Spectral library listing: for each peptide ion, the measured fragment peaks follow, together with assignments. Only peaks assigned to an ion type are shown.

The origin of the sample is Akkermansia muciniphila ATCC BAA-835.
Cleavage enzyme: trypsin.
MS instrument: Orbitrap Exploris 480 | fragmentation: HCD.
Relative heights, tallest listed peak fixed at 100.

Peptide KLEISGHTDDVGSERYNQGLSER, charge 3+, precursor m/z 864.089
- mz:101.107 ab:6.9 [a1]
- mz:136.075 ab:10.7 [immonium Y]
- mz:158.092 ab:5.2 [y1-NH3]
- mz:175.119 ab:51.9 [y1]
- mz:242.186 ab:6.9 [b2]
- mz:371.229 ab:14.4 [b3]
- mz:484.308 ab:9.5 [b4]
- mz:698.332 ab:7.9 [y12++]
- mz:698.836 ab:8.2 [y12++ M+1]
- mz:747.873 ab:32.3 [y13++]
- mz:748.370 ab:44.2 [y13++ M+1]
- mz:805.383 ab:20.8 [y14++]
- mz:858.423 ab:41.8 [precursor-NH3+++]
- mz:913.421 ab:15.6 [y16++]
- mz:981.950 ab:12.9 [y17++]
- mz:982.452 ab:24.1 [y17++ M+1]
- mz:1001.444 ab:6.3 [y18-H2O++]
- mz:1010.459 ab:23.9 [y18++]
- mz:1010.955 ab:47.2 [y18++ M+1]
- mz:1045.475 ab:9.2 [y19-NH3++]
- mz:1053.985 ab:51.8 [y19++]
- mz:1054.478 ab:100.0 [y19++ M+1]
- mz:1096.530 ab:14.0 [b10]
- mz:1110.524 ab:22.0 [y20++]
- mz:1111.017 ab:51.7 [y20++ M+1]
- mz:1175.026 ab:19.1 [y21++]
- mz:1231.580 ab:9.5 [y22++]
How sure: confident